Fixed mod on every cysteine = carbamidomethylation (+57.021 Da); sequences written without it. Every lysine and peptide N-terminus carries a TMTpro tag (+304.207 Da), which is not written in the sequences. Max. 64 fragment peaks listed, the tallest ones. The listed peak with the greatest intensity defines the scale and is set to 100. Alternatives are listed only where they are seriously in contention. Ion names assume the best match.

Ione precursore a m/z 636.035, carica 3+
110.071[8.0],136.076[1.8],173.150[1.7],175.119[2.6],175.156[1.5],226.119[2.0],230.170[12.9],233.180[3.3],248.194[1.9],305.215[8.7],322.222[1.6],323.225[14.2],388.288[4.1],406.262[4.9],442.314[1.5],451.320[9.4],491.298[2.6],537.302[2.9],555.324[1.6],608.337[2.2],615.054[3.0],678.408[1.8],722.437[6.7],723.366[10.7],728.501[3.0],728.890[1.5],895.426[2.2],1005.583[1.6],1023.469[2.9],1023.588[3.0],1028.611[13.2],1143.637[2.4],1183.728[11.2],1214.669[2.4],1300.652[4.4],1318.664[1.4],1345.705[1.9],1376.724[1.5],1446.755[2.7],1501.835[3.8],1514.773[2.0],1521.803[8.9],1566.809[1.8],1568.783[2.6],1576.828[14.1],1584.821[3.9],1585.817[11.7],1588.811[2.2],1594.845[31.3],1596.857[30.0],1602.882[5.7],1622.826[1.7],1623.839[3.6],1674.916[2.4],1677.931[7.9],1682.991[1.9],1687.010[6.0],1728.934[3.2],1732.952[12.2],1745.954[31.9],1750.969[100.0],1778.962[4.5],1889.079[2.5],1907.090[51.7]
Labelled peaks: y1 +K (451.320), y2²⁺ +K (442.314), y5 +GNE (1183.728), b1 +T (406.262), b2 +M (537.302), b3 +A (608.337), b4 +D (723.366), b7 +GNE (1023.469), cleaved tag (305.215)
Leading candidate: TMADGNEKK
Assignment confidence: 90%
Chemical formula: C63[13C]21H143N15[15N]6O25S | Bond coverage: 6 of 8 | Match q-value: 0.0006 | Protein match: 14-3-3 protein eta (Ywhah, P68511) | Protein's organism: Rattus norvegicus | Precursor neutral mass: 1905.083 Da

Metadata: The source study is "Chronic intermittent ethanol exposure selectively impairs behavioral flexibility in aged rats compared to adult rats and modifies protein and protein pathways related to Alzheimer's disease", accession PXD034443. Derived from Rattus norvegicus. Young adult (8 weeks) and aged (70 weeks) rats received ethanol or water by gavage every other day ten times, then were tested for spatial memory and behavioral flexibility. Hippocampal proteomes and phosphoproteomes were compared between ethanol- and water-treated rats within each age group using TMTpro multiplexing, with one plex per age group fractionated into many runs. Experimental condition: material: hippocampus; time: young adult (8 weeks old at start); tmt mix: ethanol gavage and water gavage rats; fraction: 5. Proteins were proteolysed with trypsin. Acquisition instrument: Q Exactive HF.